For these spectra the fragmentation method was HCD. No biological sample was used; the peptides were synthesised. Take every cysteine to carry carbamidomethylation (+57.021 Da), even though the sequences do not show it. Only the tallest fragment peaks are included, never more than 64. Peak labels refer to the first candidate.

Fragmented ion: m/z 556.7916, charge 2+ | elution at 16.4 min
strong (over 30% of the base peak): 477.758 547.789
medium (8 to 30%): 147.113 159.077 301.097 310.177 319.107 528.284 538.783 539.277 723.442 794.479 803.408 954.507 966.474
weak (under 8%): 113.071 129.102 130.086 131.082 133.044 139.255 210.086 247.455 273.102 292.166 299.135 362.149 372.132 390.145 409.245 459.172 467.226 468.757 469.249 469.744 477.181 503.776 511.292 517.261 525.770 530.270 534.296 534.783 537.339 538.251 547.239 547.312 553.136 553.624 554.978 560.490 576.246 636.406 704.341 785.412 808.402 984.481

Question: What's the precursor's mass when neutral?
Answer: The neutral mass is 1111.569 Da, from (m/z − 1.00728) × 2.

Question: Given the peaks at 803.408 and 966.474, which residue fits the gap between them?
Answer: The spacing comes out at 163.066. That corresponds to tyrosine (Y), residue mass 163.063.

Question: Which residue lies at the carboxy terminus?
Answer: Lysine, K.

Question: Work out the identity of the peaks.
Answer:
| m/z | ion |
|---|---|
| 129.102 | y1-H2O+ |
| 130.086 | y1-NH3+ |
| 131.082 | a2+ |
| 133.044 | imm C(cam) |
| 147.113 | y1+ |
| 159.077 | b2+ |
| 292.166 | y2-H2O+ |
| 301.097 | b3-H2O+ |
| 310.177 | y2+ |
| 319.107 | b3+ |
| 362.149 | a4+ |
| 372.132 | b4-H2O+ |
| 390.145 | b4+ |
| 409.245 | y3+ |
| 468.757 | y8-H2O++ |
| 469.249 | y8-NH3++ |
| 477.181 | b5+ |
| 477.758 | y8++ |
| 528.284 | y9++ |
| 537.339 | y4+ |
| 547.789 | prec-H2O++ |
| 576.246 | b6+ |
| 636.406 | y5+ |
| 704.341 | b7+ |
| 723.442 | y6+ |
| 794.479 | y7+ |
| 803.408 | b8+ |
| 954.507 | y8+ |
| 966.474 | b9+ |

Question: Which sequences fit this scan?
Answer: GTCASVKVYK
Certainty: high, 99%

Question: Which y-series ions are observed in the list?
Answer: y1, y2, y3, y4, y5, y6, y7, y8 and y9.